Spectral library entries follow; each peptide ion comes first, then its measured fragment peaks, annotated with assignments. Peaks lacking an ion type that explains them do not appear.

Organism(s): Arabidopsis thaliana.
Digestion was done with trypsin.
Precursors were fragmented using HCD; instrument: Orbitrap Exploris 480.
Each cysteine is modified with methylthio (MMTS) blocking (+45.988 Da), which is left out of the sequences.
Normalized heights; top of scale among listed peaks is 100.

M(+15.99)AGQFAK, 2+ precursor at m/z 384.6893
mz 120.081; ab 100; ann Imm-F
mz 129.103; ab 48; ann y1-H2O
mz 130.087; ab 34; ann y1-NH3
mz 147.113; ab 47; ann y1
mz 191.085; ab 27; ann a2
mz 200.141; ab 7; ann y2-H2O
mz 218.151; ab 34; ann y2
mz 219.081; ab 10; ann b2
mz 257.125; ab 11; ann int(AGQ)
mz 333.157; ab 11; ann int(GQF)
mz 340.164; ab 5; ann b4-CH4SO
mz 352.691; ab 49; ann precursor-CH4SO 2+
mz 365.219; ab 13; ann y3
mz 475.271; ab 6; ann y4-H2O
mz 476.255; ab 8; ann y4-NH3
mz 487.233; ab 13; ann b5-CH4SO
mz 493.278; ab 6; ann y4
mz 550.301; ab 29; ann y5
mz 621.336; ab 31; ann y6
Estimated confidence: very strong, 99%

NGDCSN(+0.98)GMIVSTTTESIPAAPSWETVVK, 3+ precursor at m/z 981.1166
mz 129.103; ab 5; ann y1-H2O
mz 130.087; ab 2; ann y1-NH3
mz 141.103; ab 7; ann int(PA-CO)
mz 147.113; ab 3; ann y1
mz 159.092; ab 10; ann Imm-W
mz 167.083; ab 2; ann int(PS-H2O)
mz 169.098; ab 18; ann int(PA)
mz 172.072; ab 5; ann b2
mz 185.093; ab 4; ann int(PS)
mz 201.125; ab 2; ann int(SI)
mz 203.103; ab 5; ann int(TT)
mz 231.098; ab 2; ann int(TE)
mz 240.135; ab 17; ann int(PAA)
mz 246.183; ab 4; ann y2
mz 287.100; ab 5; ann b3
mz 337.189; ab 2; ann int(PAAP)
mz 436.096; ab 2; ann b4
mz 446.298; ab 4; ann y4
mz 473.257; ab 6; ann y8 2+
mz 500.214; ab 4; ann int(PSWE)
mz 508.773; ab 2; ann y9 2+
mz 575.343; ab 3; ann y5
mz 592.821; ab 18; ann y11 2+
mz 610.297; ab 3; ann int(PAAPSW)
mz 638.156; ab 3; ann b6
mz 678.156; ab 3; ann b7-NH3
mz 700.334; ab 4; ann int(PSWETV)
mz 761.421; ab 3; ann y6
mz 808.208; ab 5; ann b8-H2O
mz 809.195; ab 6; ann b8-NH3
mz 826.218; ab 9; ann b8
mz 921.297; ab 4; ann b9-H2O
mz 922.285; ab 6; ann b9-NH3
mz 939.305; ab 15; ann b9
mz 945.507; ab 35; ann y8
mz 1016.546; ab 9; ann y9
mz 1021.354; ab 4; ann b10-NH3
mz 1038.374; ab 13; ann b10
mz 1087.584; ab 8; ann y10
mz 1108.382; ab 3; ann b11-NH3
mz 1184.635; ab 100; ann y11
mz 1208.439; ab 2; ann b12-H2O
mz 1309.483; ab 4; ann b13-H2O
mz 1384.760; ab 3; ann y13
mz 1626.619; ab 4; ann b16-H2O
Estimated confidence: strong, 95%